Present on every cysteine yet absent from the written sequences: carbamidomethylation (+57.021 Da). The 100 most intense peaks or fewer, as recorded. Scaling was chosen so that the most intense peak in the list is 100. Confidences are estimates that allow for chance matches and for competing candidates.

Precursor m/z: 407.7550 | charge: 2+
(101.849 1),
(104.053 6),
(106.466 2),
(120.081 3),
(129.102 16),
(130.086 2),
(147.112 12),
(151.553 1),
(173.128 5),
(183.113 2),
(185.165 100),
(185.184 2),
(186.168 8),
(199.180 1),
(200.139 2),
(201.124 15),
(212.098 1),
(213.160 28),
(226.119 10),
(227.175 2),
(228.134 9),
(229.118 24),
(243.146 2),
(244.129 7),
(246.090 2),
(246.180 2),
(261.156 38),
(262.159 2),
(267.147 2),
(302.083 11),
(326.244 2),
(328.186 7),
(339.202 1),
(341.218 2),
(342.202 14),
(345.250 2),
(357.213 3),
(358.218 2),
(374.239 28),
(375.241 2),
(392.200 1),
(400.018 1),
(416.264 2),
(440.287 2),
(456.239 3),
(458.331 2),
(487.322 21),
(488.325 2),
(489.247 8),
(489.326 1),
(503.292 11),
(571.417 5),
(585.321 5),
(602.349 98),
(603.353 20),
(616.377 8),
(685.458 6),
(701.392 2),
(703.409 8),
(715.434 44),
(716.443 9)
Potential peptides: {"VLDILNK": 0.99}
Elemental formula: C37H67N9O11
Calculated monoisotopic mass: 813.4960 Da
Share of listed intensity explained: 82%
From protein: Acetate kinase (ackA, A0A3Q8C9Y6)
Protein's organism: Liquorilactobacillus hordei
Residues the ladder does not order: none
Fragment assignments:
m/z 185.165: a2
m/z 602.349: y5
m/z 715.434: y6
m/z 261.156: y2
m/z 213.160: b2
m/z 374.239: y3
m/z 229.118: internal LD
m/z 487.322: y4
m/z 603.353: y5 isotope
m/z 129.102: y1-H2O
m/z 201.124: internal LD-CO
m/z 342.202: internal LDI
m/z 147.112: y1
m/z 716.443: y6 isotope
m/z 228.134: internal LN
m/z 186.168: a2 isotope
m/z 328.186: b3
m/z 244.129: y2-NH3
m/z 585.321: y5-NH3
m/z 357.213: y3-NH3
m/z 227.175: internal IL
m/z 243.146: y2-H2O
m/z 488.325: y4 isotope
m/z 341.218: internal ILN
m/z 375.241: y3 isotope
m/z 262.159: y2 isotope
m/z 130.086: y1-NH3
m/z 358.218: y3-NH3 isotope
m/z 200.139: internal LN-CO
m/z 199.180: internal IL-CO
m/z 489.326: y4 2nd isotope

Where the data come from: Proteins were cut into peptides with trypsin. These are HCD spectra acquired on Q Exactive HF.